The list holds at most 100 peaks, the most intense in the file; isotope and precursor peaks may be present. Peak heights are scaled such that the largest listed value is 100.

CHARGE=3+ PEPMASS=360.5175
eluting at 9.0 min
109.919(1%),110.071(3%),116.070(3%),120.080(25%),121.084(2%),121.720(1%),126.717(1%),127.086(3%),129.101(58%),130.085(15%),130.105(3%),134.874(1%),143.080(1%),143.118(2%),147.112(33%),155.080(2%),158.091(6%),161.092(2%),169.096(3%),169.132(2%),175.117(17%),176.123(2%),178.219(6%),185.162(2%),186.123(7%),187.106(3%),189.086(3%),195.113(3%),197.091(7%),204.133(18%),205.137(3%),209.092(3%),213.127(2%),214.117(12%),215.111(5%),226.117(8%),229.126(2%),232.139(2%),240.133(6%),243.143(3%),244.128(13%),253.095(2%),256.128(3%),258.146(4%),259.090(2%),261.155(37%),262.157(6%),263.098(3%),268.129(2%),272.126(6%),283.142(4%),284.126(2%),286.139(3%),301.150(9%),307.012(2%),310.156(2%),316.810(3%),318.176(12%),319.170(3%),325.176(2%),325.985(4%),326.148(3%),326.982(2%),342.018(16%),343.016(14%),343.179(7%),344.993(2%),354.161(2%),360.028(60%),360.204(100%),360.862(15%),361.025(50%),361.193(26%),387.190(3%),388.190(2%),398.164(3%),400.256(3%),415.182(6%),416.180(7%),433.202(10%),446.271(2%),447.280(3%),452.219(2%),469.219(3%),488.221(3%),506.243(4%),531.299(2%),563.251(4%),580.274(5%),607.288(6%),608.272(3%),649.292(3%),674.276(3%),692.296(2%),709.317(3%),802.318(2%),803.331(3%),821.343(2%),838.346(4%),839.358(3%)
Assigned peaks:
147.112	y1+
204.133	y2+
318.176	y3+
433.202	y4+
580.274	y5+
709.317	y6+
838.346	y7+
129.101	y1-H2O+
130.085	y1-NH3+
186.123	y2-H2O+
187.106	y2-NH3+
301.150	y3-NH3+
416.180	y4-NH3+
563.251	y5-NH3+
692.296	y6-NH3+
120.080	imm F
121.084	imm F 13C
130.105	y1-H2O+ 13C
205.137	y2+ 13C
Candidate sequences:
1. IKEEFDNGK - 99%
PTMs: none
Molecular formula: C47H74N12O17
Error: +1.1 ppm
Share of listed intensity explained: 28%
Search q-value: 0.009

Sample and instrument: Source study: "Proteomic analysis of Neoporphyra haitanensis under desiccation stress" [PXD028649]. The biological source of the sample is Pyropia haitanensis. Sample details: material: thalli; treatment: desiccation to 5% relative water content. Proteins were proteolysed with trypsin. Tandem mass spectra were obtained on Orbitrap Fusion Lumos by means of HCD fragmentation.